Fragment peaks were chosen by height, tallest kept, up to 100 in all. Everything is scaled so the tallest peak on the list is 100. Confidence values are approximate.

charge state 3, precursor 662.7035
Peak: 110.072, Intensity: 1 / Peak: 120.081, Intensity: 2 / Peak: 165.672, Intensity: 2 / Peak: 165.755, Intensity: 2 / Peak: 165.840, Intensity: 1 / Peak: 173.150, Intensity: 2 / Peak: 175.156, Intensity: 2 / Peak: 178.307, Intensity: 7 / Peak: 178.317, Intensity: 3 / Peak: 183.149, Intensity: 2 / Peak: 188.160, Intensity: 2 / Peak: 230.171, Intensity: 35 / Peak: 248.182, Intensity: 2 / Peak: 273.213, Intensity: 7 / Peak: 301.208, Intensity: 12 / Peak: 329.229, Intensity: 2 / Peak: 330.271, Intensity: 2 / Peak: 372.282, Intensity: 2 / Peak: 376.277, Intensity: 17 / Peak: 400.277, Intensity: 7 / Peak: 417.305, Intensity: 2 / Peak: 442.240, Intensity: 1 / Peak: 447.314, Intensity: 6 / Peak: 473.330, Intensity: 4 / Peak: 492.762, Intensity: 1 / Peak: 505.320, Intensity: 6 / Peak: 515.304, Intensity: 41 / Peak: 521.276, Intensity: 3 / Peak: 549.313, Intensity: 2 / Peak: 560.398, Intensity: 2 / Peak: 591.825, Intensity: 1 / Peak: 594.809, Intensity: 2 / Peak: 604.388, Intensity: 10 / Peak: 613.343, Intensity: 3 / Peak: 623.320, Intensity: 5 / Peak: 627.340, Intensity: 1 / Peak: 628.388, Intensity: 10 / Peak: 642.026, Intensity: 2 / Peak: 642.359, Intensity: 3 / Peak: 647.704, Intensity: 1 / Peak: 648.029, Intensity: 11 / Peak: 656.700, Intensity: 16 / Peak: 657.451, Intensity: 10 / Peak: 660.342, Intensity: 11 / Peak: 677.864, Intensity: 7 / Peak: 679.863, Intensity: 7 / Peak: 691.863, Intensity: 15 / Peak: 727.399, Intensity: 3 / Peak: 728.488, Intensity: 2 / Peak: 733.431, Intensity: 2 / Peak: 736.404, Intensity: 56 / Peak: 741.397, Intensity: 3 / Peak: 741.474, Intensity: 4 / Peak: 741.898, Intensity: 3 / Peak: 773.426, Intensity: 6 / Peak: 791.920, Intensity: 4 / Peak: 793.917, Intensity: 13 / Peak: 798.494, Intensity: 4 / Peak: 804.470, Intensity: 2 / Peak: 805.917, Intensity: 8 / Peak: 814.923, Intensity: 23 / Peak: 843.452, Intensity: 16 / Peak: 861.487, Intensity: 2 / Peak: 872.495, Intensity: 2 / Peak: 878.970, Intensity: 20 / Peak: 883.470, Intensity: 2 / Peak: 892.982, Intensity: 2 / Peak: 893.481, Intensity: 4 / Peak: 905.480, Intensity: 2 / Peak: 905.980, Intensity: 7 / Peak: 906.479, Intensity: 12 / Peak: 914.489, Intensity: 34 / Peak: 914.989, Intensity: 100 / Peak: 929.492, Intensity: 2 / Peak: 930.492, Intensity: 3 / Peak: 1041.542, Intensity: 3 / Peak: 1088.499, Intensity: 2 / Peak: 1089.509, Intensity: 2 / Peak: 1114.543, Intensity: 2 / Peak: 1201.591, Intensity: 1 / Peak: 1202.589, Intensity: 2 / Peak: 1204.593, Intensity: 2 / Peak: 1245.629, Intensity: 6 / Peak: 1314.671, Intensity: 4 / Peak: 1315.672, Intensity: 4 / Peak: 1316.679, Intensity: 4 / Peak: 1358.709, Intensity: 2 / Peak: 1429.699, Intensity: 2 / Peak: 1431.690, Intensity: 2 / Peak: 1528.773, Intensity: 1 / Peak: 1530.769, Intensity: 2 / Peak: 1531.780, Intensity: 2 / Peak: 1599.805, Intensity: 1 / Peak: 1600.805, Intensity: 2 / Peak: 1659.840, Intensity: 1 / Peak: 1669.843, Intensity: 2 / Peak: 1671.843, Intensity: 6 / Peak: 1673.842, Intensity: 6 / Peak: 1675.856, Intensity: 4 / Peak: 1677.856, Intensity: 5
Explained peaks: no assignments
Best hit: unidentified

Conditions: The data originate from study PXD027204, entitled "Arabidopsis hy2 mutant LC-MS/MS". Derived from Arabidopsis thaliana. Digestion enzyme: trypsin. Fragmentation by HCD; spectra measured on Orbitrap Fusion Lumos.